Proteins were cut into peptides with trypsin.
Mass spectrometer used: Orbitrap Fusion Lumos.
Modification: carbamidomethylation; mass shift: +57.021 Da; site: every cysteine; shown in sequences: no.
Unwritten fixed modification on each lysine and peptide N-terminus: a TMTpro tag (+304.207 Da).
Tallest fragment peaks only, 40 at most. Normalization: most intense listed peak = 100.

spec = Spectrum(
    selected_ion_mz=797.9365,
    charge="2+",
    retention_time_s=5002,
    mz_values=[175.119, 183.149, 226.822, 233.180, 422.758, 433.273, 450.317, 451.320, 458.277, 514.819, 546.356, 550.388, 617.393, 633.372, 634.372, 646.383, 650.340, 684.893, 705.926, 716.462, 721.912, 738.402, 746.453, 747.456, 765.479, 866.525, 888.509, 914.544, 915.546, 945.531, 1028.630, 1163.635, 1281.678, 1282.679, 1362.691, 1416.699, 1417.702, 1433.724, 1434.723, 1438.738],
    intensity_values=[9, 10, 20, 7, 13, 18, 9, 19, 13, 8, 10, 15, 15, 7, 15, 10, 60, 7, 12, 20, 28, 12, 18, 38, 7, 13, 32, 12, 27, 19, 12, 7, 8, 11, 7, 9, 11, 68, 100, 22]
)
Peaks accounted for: 175.119 y1 +R, 650.340 y5, 433.273 b2 +GA, 646.383 b4 +VN, 945.531 b7 +LAD, 1163.635 b9 +FA
Rank 1: GAVNLADFAWAR
Match probability: 0.90
Close rivals: none
Chemical formula: C67[13C]7H112N18[15N]2O19; Calculated monoisotopic mass: 1593.8588 Da; Bonds covered: 5 of 11; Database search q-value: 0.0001
Probable co-eluting peptide: SLELPAIVGTGSVTSQVK (3+), giving 451.320 y1, 550.388 y2, 634.372 b3, 747.456 b4, 765.479 y4, 866.525 y5, 915.546 b6, 1028.630 b7